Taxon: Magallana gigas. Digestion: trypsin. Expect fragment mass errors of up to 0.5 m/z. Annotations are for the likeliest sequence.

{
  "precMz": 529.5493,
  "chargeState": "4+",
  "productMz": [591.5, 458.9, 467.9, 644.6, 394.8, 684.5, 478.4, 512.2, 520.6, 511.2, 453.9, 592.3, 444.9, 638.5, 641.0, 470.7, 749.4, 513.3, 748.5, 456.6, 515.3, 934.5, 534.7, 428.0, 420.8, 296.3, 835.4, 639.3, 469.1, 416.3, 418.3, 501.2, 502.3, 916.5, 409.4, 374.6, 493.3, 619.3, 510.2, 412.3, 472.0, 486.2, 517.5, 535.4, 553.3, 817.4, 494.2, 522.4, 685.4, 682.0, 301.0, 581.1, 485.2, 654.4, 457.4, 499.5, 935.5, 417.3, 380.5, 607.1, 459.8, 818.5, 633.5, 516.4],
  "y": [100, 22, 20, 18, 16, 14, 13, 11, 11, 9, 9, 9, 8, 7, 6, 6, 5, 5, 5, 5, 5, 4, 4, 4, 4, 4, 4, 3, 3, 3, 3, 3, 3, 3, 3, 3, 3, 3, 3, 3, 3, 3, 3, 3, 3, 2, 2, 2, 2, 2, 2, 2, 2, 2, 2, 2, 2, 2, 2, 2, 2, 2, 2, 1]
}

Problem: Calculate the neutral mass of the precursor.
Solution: 2114.168 Da, i.e. (m/z − 1.00728) × 4.

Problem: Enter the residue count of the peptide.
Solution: The peptide has 18 residues.

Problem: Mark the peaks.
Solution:
591.5 → y9++
458.9 → b9-H2O++
467.9 → b9++
644.6 → y16+++
394.8 → y9+++
684.5 → y11++
478.4 → y7++ or a5+
641.0 → y10++
748.5 → b7+
934.5 → b9+
835.4 → b8+
416.3 → y3+
619.3 → b6+
553.3 → y4+
935.5 → b9+ M+1

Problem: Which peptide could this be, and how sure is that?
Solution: ALIHAIESVIIDWTHQIR [secure, 99%]

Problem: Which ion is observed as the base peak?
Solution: Identity of m/z 591.5: y9++ - the last 9 residues (IIDWTHQIR), charge 2+.

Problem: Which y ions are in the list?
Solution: y3, y4, y9, y10, y11 and y16.